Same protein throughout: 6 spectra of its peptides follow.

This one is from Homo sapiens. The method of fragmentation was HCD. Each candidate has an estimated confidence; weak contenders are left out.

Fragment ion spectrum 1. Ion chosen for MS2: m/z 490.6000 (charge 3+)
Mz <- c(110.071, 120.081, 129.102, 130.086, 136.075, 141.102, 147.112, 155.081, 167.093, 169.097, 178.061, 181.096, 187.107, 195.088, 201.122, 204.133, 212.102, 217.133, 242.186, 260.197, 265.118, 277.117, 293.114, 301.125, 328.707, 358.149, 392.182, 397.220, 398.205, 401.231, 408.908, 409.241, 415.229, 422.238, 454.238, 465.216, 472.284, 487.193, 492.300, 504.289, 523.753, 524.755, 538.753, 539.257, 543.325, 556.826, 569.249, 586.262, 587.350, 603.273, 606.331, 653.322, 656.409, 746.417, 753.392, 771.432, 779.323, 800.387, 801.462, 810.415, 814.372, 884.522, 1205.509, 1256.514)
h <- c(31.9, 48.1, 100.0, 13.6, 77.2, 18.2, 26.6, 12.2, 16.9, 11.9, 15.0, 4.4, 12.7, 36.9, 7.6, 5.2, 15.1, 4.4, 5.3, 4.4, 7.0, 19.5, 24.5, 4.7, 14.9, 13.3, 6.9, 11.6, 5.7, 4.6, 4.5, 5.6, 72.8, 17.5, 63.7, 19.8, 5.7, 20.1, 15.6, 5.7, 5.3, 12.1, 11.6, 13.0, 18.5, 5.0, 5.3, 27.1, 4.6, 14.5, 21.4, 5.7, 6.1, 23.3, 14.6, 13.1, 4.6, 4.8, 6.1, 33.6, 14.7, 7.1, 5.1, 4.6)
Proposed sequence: GHYEVLDLKPNGK
How sure: high, 90%
Peak assignments:
mz,ion
147.112,y1
204.133,y2
415.229,y4
543.325,y5
656.409,y6
328.707,y6^2
771.432,y7
884.522,y8
492.300,y9^2
556.826,y10^2
195.088,b2
358.149,b3
487.193,b4
586.262,b5
814.372,b7
129.102,y1-H2O
130.086,y1-NH3
187.107,y2-NH3
397.220,y4-H2O
398.205,y4-NH3
653.322,b12-H2O^2
167.093,a2
212.102,int. PN
242.186,int. LK
265.118,int. YE-CO
293.114,int. YE
392.182,int. YEV
110.071,immonium H
136.075,immonium Y

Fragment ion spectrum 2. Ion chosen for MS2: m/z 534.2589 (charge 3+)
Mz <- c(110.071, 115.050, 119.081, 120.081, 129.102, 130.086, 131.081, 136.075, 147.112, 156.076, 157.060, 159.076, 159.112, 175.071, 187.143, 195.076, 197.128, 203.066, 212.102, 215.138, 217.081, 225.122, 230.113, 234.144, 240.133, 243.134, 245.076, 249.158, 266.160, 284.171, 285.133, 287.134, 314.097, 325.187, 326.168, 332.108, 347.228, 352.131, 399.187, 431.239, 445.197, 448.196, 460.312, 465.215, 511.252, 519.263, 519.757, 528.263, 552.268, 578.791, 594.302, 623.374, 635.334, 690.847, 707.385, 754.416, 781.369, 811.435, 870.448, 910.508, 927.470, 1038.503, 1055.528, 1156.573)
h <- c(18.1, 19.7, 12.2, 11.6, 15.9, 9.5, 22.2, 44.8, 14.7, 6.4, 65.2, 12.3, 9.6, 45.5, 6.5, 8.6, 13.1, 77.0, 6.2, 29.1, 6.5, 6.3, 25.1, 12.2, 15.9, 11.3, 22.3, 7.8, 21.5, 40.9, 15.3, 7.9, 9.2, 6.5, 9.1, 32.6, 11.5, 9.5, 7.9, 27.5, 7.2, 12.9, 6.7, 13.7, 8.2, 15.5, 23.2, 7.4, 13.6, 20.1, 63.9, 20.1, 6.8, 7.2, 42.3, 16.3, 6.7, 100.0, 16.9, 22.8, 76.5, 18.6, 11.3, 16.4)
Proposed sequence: SDELTQGYIYFHK
How sure: very high, 99%
Peak assignments:
mz,ion
147.112,y1
284.171,y2
431.239,y3
594.302,y4
707.385,y5
870.448,y6
927.470,y7
1055.528,y8
528.263,y8^2
1156.573,y9
578.791,y9^2
635.334,y10^2
203.066,b2
332.108,b3
445.197,b4
129.102,y1-H2O
130.086,y1-NH3
266.160,y2-H2O
1038.503,y8-NH3
519.757,y8-NH3^2
690.847,y11-H2O^2
314.097,b3-H2O
175.071,a2
187.143,int. LT-CO
197.128,int. LT-H2O
212.102,int. TQ-H2O
215.138,int. LT
217.081,int. DE-CO
225.122,int. EL-H2O
230.113,int. TQ
243.134,int. EL
245.076,int. DE
285.133,int. FH
287.134,int. TQG
448.196,int. YFH
110.071,immonium H
120.081,immonium F
136.075,immonium Y
Likely also present: ASVGMYLISK (2+, m/z 534.79): b2 159.076, y2 234.144, y3 347.228, y4 460.312, y5 623.374, y6 754.416, y7 811.435, y8 910.508

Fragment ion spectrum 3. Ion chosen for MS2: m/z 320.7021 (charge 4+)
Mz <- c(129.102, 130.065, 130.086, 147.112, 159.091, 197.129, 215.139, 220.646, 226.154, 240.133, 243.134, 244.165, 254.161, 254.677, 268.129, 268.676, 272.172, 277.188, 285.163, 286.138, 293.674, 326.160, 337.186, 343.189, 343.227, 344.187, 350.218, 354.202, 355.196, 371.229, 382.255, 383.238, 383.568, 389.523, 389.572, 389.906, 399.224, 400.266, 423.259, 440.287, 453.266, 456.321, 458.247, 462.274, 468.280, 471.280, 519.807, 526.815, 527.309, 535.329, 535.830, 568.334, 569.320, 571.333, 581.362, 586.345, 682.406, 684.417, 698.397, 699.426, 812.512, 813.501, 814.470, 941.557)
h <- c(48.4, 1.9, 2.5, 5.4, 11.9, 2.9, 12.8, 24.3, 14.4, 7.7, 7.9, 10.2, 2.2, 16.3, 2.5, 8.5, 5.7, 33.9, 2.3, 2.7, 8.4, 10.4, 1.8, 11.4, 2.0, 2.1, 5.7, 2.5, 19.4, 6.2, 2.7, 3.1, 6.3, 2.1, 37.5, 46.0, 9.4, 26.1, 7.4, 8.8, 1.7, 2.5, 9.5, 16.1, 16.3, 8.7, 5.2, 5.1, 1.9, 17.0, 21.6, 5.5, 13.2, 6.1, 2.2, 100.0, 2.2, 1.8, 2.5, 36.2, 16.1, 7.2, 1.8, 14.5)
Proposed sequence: IPKEILWRPK
How sure: very high, 99%
Peak assignments:
mz,ion
147.112,y1
244.165,y2
400.266,y3
586.345,y4
293.674,y4^2
699.426,y5
350.218,y5^2
812.512,y6
941.557,y7
471.280,y7^2
535.329,y8^2
389.572,y9^3
468.280,b4
581.362,b5
129.102,y1-H2O
130.086,y1-NH3
226.154,y2-H2O
382.255,y3-H2O
383.238,y3-NH3
568.334,y4-H2O
569.320,y4-NH3
285.163,y4-NH3^2
682.406,y5-NH3
462.274,y7-H2O^2
526.815,y8-NH3^2
440.287,a4
215.139,int. EI-CO
243.134,int. EI
254.161,int. RP
337.186,int. PKE-H2O
343.189,int. WR
355.196,int. PKE
371.229,int. KEI
159.091,immonium W
389.906,y9^3 isotope
535.830,y8^2 isotope

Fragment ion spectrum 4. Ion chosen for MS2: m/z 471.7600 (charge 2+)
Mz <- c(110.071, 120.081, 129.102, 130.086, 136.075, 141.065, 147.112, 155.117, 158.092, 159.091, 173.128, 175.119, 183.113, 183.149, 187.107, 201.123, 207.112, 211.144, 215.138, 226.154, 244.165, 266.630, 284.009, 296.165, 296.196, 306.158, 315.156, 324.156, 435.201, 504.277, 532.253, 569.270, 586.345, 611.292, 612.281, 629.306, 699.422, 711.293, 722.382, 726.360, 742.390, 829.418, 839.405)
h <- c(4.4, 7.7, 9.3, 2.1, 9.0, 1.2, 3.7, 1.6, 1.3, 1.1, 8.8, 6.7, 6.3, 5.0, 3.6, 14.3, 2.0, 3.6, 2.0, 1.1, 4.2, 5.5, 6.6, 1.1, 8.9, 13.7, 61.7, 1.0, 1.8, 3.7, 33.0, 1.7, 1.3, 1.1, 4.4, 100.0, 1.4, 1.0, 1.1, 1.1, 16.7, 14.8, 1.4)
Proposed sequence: LSLPPEMR
How sure: high, 90%
Peak assignments:
mz,ion
175.119,y1
306.158,y2
435.201,y3
532.253,y4
266.630,y4^2
629.306,y5
315.156,y5^2
742.390,y6
829.418,y7
201.123,b2
158.092,y1-NH3
611.292,y5-H2O
612.281,y5-NH3
183.113,b2-H2O
296.196,b3-H2O
173.128,a2
183.149,int. LP-CO
211.144,int. LP
324.156,int. PPE

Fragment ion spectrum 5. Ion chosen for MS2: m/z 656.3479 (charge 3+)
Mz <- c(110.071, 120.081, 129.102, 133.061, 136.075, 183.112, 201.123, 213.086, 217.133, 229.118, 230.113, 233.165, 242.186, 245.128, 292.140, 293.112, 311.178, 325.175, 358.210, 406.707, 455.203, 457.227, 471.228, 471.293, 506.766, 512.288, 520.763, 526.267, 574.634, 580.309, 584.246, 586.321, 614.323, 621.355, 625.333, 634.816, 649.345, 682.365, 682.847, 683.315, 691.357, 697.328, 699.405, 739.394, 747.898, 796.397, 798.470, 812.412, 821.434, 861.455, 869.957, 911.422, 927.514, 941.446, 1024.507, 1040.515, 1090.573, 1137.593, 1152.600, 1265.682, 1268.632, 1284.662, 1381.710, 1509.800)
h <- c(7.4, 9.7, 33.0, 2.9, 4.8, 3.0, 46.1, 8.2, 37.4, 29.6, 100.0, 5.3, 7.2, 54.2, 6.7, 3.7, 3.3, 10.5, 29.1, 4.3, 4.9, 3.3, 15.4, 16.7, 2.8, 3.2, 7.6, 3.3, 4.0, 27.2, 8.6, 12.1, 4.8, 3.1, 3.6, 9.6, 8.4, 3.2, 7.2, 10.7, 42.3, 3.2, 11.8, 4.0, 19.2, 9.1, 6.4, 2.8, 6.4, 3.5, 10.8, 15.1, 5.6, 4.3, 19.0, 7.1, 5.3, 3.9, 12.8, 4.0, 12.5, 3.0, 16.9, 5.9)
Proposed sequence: VEPFLPGHYEVLDLKPN
How sure: very high, 99%
Peak assignments:
mz,ion
133.061,y1
230.113,y2
358.210,y3
471.293,y4
699.405,y6
798.470,y7
927.514,y8
1090.573,y9
614.323,y10^2
1284.662,y11
747.898,y13^2
821.434,y14^2
869.957,y15^2
580.309,y15^3
229.118,b2
586.321,b5
1040.515,b9
520.763,b9^2
1268.632,b11
634.816,b11^2
1381.710,b12
691.357,b12^2
213.086,y2-NH3
682.847,y12-NH3^2
739.394,y13-NH3^2
861.455,y15-NH3^2
201.123,a2
217.133,int. PF-CO
242.186,int. LK
245.128,int. PF
292.140,int. PGH
293.112,int. YE
455.203,int. PGHY
457.227,int. EVLD
512.288,int. PFLPG
584.246,int. PGHYE
649.345,int. PFLPGH
683.315,int. PGHYEV
110.071,immonium H
120.081,immonium F
136.075,immonium Y

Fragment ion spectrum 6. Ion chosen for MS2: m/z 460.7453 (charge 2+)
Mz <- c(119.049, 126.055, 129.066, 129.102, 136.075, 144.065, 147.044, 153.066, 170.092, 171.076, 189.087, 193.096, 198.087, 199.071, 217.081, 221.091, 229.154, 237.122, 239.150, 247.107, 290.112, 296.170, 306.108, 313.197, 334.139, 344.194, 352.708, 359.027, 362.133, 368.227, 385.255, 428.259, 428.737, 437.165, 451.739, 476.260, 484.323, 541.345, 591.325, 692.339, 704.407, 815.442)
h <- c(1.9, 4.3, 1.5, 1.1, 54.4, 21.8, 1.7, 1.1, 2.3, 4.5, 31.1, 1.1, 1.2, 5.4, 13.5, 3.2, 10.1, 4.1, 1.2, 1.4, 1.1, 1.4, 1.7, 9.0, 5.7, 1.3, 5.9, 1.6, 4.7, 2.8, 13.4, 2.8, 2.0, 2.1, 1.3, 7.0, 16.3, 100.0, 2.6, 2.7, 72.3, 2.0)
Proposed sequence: DTYGVRPL
How sure: very high, 99%
Peak assignments:
mz,ion
229.154,y2
385.255,y3
484.323,y4
541.345,y5
704.407,y6
352.708,y6^2
217.081,b2
437.165,b4
692.339,b6
368.227,y3-NH3
344.194,y6-NH3^2
199.071,b2-H2O
362.133,b3-H2O
189.087,a2
451.739,precursor-H2O^2
193.096,int. YG-CO
221.091,int. YG
313.197,int. GVR
476.260,int. YGVR
136.075,immonium Y

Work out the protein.
Asparagine synthetase [glutamine-hydrolyzing] (ASNS, P08243).

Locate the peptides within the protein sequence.
DTYGVRPL (138-145), VEPFLPGHYEVLDLKPN (177-193), GHYEVLDLKPNGK (183-195), SDELTQGYIYFHK (367-379), LSLPPEMR (430-437), IPKEILWRPK (458-467).

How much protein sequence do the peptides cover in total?
They account for 58 of the protein's 561 residues (10%).